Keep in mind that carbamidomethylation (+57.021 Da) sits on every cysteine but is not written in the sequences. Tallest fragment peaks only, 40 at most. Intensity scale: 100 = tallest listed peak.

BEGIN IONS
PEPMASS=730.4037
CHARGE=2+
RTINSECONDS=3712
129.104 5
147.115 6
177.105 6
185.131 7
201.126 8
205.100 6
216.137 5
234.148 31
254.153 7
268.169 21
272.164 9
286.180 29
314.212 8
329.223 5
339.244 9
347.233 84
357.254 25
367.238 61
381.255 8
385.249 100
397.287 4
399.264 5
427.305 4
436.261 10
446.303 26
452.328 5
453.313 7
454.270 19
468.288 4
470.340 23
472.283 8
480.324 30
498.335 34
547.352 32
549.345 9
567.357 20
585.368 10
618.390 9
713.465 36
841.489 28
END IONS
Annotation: 841.489 = y7, 205.100 = b2, 177.105 = a2
Likeliest peptide: GFLDSVPVDEILR (outside chance, 35%)

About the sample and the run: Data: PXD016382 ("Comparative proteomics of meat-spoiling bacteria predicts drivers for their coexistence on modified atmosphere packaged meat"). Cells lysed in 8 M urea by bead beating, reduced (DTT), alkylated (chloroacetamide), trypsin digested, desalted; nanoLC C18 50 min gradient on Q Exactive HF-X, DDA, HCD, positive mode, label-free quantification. Sample details: material: bacterial cells; medium: meat simulation medium; time: exponential growth phase. Proteins were cut into peptides with trypsin. Setup: Q Exactive HF-X, HCD.